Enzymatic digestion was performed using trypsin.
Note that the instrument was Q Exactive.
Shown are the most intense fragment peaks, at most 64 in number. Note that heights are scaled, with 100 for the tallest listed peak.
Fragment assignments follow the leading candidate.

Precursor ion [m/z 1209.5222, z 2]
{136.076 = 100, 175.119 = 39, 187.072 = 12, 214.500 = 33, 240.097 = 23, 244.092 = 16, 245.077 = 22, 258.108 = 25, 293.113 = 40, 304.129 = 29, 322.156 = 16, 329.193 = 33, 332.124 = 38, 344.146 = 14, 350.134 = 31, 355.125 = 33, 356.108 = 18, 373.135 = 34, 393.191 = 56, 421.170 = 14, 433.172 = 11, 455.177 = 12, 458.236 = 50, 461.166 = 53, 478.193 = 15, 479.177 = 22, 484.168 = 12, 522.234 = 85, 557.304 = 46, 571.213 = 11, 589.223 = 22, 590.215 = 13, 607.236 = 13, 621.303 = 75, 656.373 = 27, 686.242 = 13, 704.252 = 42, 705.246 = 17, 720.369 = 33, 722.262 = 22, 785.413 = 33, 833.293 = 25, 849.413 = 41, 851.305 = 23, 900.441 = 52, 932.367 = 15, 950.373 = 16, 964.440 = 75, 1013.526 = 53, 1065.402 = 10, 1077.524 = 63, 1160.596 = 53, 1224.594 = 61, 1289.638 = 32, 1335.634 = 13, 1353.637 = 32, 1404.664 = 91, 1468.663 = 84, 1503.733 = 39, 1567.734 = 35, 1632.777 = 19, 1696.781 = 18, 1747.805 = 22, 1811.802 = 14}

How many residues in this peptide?
Length: 20 residues.

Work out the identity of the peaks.
* 175.119 = y1 +R
* 322.156 = y2 +M[Oxidation]
* 393.191 = y3 +A
* 522.234 = y4 +E
* 621.303 = y5 +V
* 720.369 = y6 +V
* 849.413 = y7 +E
* 964.440 = y8 +D
* 1077.524 = y9 +L
* 1224.594 = y10 +F
* 1353.637 = y11 +E
* 1468.663 = y12 +D
* 1567.734 = y13 +V
* 1696.781 = y14 +E
* 1811.802 = y15 +D
* 187.072 = b2 +EG
* 350.134 = b3 +Y
* 479.177 = b4 +E
* 607.236 = b5 +Q
* 722.262 = b6 +D
* 851.305 = b7 +E
* 950.373 = b8 +V
* 1065.402 = b9 +D
* 329.193 = y3-CH4SO
* 458.236 = y4-CH4SO
* 557.304 = y5-CH4SO
* 656.373 = y6-CH4SO
* 785.413 = y7-CH4SO
* 900.441 = y8-CH4SO
* 1013.526 = y9-CH4SO
* 1160.596 = y10-CH4SO
* 1289.638 = y11-CH4SO
* 1335.634 = y11-H2O
* 1404.664 = y12-CH4SO
* 1503.733 = y13-CH4SO
* 1632.777 = y14-CH4SO
* 1747.805 = y15-CH4SO
* 332.124 = b3-H2O
* 461.166 = b4-H2O
* 589.223 = b5-H2O
* 590.215 = b5-NH3
* 704.252 = b6-H2O
* 833.293 = b7-H2O
* 932.367 = b8-H2O
* 240.097 = int(EQ-H2O)
* 244.092 = int(QD)
* 245.077 = int(DE)
* 258.108 = int(EQ)
* 293.113 = int(YE)
* 344.146 = int(DEV)
* 355.125 = int(EQD-H2O)
* 373.135 = int(EQD)
* 421.170 = int(YEQ)
* 478.193 = int(GYEQ)
* 136.076 = immonium Y

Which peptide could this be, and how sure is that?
{"EGYEQDEVDEFLDEVVEAM[Oxidation]R": "99%"}